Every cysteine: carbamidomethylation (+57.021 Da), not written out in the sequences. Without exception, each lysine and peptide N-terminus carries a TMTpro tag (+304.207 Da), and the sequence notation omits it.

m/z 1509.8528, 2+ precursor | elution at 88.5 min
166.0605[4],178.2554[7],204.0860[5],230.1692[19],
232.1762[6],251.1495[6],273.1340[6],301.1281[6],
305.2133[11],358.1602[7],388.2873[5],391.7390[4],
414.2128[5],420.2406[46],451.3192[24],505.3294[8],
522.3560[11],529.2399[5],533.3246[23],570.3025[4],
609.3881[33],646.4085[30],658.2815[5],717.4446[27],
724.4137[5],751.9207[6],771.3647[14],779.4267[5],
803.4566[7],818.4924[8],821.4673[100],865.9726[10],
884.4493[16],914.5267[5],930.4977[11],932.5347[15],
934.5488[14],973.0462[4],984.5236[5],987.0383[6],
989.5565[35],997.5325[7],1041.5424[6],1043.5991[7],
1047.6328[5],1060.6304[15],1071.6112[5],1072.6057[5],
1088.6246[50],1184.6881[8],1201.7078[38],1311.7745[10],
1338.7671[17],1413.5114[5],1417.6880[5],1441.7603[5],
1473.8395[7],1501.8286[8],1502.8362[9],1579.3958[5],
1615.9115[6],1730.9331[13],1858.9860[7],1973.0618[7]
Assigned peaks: 451.32 = y1 | 522.36 = y2 | 609.39 = y3 | 724.41 = y4 | 821.47 = y5 | 934.55 = y6 | 1047.63 = y7 | 420.24 = b1 | 533.32 = b2 | 646.41 = b3 | 717.44 = b4 | 818.49 = b5 | 932.53 = b6 | 989.56 = b7 | 1088.62 = b8 | 1201.71 = b9 | 1338.77 = b10 | 1501.83 = b11 | 1858.99 = b14 | 803.46 = y5-H2O | 914.53 = b6-H2O | 1184.69 = b9-NH3 | 505.33 = a2 | 1060.63 = a8 | 1473.84 = a11 | 251.15 = int IH | 273.13 = int HY-CO | 301.13 = int HY | 358.16 = int IDE | 414.21 = int IHY | 529.24 = int HYID | 305.21 = cleaved tag | 1502.84 = b11 isotope
Assignment: DILATNGVIHYIDELLIPDSAK
Reliability: 0.99
Modified residues: only the fixed ones; Chemical formula: C125[13C]14H226N28[15N]4O41; Theoretical neutral mass: 3017.6934 Da; Matched intensity: 73%; Cleavages seen: 19 of 21; Residues whose order the peaks leave open: I12-E14

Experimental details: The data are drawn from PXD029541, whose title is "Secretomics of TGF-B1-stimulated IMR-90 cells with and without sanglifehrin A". The sample comes from Homo sapiens. The study asks whether the natural product sanglifehrin A, which targets the collagen chaperone cyclophilin B, reduces collagen secretion by activated myofibroblasts. The secreted proteins of TGF-beta1-stimulated IMR-90 lung fibroblasts, with and without sanglifehrin A, were profiled by TMT-labelled quantitative proteomics. Each run holds a fraction of one multiplexed pool. Sample details: strain: IMR-90; material: lung fibroblast culture supernatant (secretome); method: TMT multiplexed, Orbitrap Fusion Lumos; extract: tryptic peptides. Proteolysis: trypsin.